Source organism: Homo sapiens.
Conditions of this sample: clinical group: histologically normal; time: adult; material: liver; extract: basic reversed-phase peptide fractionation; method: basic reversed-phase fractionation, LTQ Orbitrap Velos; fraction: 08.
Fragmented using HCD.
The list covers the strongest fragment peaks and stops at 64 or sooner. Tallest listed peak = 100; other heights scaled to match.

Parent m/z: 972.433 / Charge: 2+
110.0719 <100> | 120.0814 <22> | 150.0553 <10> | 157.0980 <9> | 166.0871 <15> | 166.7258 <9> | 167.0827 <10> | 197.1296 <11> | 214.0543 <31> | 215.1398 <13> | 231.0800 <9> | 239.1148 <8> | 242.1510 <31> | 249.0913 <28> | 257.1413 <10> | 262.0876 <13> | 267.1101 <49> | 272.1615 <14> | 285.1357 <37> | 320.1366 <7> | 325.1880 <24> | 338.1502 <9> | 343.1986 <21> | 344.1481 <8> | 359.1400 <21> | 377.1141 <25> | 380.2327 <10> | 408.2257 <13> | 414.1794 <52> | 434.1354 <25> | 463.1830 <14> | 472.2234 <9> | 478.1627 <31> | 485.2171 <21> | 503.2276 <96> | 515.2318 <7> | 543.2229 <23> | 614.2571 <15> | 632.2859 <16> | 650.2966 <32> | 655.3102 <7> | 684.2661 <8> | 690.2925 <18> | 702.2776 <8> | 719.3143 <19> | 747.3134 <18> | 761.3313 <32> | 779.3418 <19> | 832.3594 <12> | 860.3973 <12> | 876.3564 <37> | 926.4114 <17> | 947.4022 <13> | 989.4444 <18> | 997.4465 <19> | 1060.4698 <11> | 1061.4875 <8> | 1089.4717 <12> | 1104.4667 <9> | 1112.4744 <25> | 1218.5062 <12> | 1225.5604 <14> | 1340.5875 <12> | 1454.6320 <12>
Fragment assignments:
166.0871	y1
503.2276	y4
650.2966	y5
779.3418	y6
926.4114	y7
997.4465	y8
1112.4744	y9
1225.5604	y10
1340.5875	y11
1454.6320	y12
242.1510	b3
343.1986	b4
485.2171	y4-H2O
632.2859	y5-H2O
761.3313	y6-H2O
325.1880	b4-H2O
472.2234	b5-H2O
655.3102	b7-CH4SO
702.2776	b7-NH3
197.1296	internal LT-H2O
215.1398	internal LT
231.0800	internal TM[Oxidation]-H2O
239.1148	internal HE-CO
249.0913	internal TM[Oxidation]
257.1413	internal FH-CO
262.0876	internal M[Oxidation]N
267.1101	internal HE
272.1615	internal GLT
285.1357	internal FH
320.1366	internal HEA-H2O
338.1502	internal HEA
344.1481	internal DID
377.1141	internal M[Oxidation]ND
414.1794	internal EFH
463.1830	internal DAFE
478.1627	internal TM[Oxidation]ND
543.2229	internal EFHE
110.0719	imm(H)
120.0814	imm(F)
Call: AGLTM[Oxidation]NDIDAFEFHEAF
How sure: 99%
Alternatives: none
Modified residues: oxidation on M5 | Explained intensity: 71% | Bonds covered: 12 of 16 | From protein: Trifunctional enzyme subunit beta, mitochondrial (HADHB, P55084) | Location: 366-382 | Neutral mass: 1942.851 Da | Stretches of unproven order: A1-L3, H14-A16